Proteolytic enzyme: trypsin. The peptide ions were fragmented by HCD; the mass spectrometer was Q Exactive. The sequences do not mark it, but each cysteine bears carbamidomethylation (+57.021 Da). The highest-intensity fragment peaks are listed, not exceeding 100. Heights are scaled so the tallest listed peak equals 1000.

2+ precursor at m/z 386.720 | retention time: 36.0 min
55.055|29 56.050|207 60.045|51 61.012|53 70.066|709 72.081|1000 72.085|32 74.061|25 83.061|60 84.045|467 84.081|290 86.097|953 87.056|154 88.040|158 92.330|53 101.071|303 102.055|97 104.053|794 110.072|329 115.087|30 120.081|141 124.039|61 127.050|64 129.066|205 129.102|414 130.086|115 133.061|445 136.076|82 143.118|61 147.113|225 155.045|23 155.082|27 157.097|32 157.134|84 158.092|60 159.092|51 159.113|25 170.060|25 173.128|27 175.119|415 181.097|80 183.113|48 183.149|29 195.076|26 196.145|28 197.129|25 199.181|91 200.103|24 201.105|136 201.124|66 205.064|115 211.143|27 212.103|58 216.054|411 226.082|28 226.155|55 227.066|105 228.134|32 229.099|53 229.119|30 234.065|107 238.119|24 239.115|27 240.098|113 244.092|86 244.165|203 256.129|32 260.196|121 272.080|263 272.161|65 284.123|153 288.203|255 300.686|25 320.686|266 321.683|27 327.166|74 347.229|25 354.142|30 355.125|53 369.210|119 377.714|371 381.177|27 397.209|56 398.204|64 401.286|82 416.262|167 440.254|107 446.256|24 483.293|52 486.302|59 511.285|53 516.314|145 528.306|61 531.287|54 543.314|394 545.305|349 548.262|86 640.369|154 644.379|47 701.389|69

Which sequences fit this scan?
AGVEQLR (99%)

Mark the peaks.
{"72.081": "imm V", "84.045": "imm E-H2O", "86.097": "imm L/I", "101.071": "a(2)", "102.055": "imm E", "129.066": "b(2)", "158.092": "y(1)-NH3", "175.119": "y(1)", "228.134": "b(3)", "288.203": "y(2)", "377.714": "parent-H2O++", "416.262": "y(3)", "545.305": "y(4)", "644.379": "y(5)", "701.389": "y(6)"}

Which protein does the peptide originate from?
Phosphatidylglycerophosphatase and protein-tyrosine phosphatase 1 (Ptpmt1, Q66GT5), residues 90 to 96.